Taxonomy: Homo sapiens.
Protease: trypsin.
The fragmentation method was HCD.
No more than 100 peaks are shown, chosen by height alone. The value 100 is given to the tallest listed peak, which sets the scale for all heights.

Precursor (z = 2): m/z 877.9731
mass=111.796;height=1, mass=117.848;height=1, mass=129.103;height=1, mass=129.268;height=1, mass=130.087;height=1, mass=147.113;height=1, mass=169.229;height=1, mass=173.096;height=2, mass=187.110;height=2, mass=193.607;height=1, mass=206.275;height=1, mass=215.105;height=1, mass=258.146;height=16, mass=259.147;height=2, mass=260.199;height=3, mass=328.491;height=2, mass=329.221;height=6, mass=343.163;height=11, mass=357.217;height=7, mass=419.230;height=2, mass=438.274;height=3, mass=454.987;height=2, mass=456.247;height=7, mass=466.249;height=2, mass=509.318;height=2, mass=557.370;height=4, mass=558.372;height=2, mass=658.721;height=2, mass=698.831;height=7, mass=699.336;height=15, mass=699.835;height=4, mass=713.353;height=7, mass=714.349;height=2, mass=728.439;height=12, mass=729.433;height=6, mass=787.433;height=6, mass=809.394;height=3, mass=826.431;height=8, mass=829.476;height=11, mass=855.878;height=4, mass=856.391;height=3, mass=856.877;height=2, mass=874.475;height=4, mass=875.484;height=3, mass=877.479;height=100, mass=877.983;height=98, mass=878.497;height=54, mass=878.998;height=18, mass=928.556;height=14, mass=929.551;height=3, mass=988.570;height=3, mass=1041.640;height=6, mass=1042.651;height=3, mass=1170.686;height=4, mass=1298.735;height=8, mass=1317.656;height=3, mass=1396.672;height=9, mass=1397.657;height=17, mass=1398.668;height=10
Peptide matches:
* VDQIQEIVTGNPTVIK isolated at M+1 - fairly high, 90%
Monoisotopic mass: 1752.9622 Da | Share of listed intensity explained: 23% | Species: Homo sapiens | Measured neutral mass: 1753.932 Da (M+1 peak)
Interpreted peaks: [(147.113, "y1+"), (260.199, "y2+"), (557.370, "y5+"), (728.439, "y7+"), (829.476, "y8+"), (928.556, "y9+"), (1041.640, "y10+"), (1170.686, "y11+"), (1298.735, "y12+"), (215.105, "b2+"), (343.163, "b3+"), (456.247, "b4+"), (713.353, "b6+"), (826.431, "b7+"), (129.103, "y1-H2O+"), (130.087, "y1-NH3+"), (187.110, "a2+"), (258.146, "internal VTG"), (259.147, "internal VTG iso1"), (558.372, "y5+ iso1"), (1042.651, "y10+ iso1")]